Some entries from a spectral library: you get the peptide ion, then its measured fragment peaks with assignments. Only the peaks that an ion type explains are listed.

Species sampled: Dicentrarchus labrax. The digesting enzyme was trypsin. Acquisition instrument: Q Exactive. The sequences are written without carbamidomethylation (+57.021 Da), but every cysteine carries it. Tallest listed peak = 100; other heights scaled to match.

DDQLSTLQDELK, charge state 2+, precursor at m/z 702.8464
101.071=72 (immonium Q),129.102=10 (y1-H2O),130.086=9 (y1-NH3),147.113=17 (y1),203.066=19 (a2),214.155=7 (internal QL-CO),231.061=52 (b2),242.150=11 (internal QL),
244.092=15 (internal DQ),260.197=15 (y2),341.109=14 (b3-H2O),342.093=6 (b3-NH3),357.176=6 (internal DQL),359.119=82 (b3),371.228=11 (y3-H2O),373.135=8 (internal QDE),
389.239=10 (y3),472.203=14 (b4),486.220=7 (internal LQDE),504.266=23 (y4),578.813=7 (y10-H2O++),614.314=7 (y5-H2O),615.297=11 (y5-NH3),632.324=25 (y5),
745.408=29 (y6),846.455=36 (y7),915.478=6 (y8-H2O),933.487=100 (y8),1046.571=31 (y9)
Probability correct: 99%

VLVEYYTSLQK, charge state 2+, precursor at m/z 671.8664
101.071=9 (immonium Q),129.102=14 (y1-H2O),130.086=8 (y1-NH3),136.076=22 (immonium Y),147.113=14 (y1),185.165=100 (a2),201.123=26 (internal SL),213.160=95 (b2),
229.118=23 (internal VE),257.161=6 (y2-H2O),258.145=9 (y2-NH3),275.171=9 (y2),312.228=6 (b3),388.255=8 (y3),392.181=7 (internal VEY),475.288=17 (y4),
576.335=23 (y5),739.398=24 (y6),902.461=31 (y7),1031.504=26 (y8),1068.561=15 (b9),1130.573=22 (y9)
Probability correct: 99%